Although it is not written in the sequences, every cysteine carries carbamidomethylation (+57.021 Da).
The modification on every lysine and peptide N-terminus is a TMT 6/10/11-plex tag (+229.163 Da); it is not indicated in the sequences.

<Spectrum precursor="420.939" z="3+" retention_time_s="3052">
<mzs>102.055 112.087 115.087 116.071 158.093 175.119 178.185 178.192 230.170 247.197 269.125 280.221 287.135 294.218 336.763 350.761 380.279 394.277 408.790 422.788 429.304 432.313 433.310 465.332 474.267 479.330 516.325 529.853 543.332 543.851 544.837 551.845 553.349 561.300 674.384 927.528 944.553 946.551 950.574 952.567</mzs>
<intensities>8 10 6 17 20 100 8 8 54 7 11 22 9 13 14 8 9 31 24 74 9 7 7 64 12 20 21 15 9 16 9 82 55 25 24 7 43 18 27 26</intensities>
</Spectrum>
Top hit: KLSGLER
Certainty: 95%
Alternatives: nothing close
Chemical formula: C50[13C]8H103N13[15N]2O15; Cleavages seen: 6 of 6; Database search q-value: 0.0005; Neutral mass: 1259.795 Da; Residues whose order the peaks leave open: none
Annotation:
175.119 → y1
422.788 → b4^2+
230.170 → tag ion
394.277 → b3^2+
561.300 → y5
674.384 → y6
479.330 → b5^2+
158.093 → y1-NH3
543.851 → b6^2+
294.218 → b1^2+
474.267 → y4
112.087 → imm(R-NH3)
287.135 → y2-NH3
102.055 → imm(E)
350.761 → b2^2+

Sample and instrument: In terms of species, the sample is from Homo sapiens. enzyme=trypsin. Instrument: Q Exactive; fragmentation: HCD.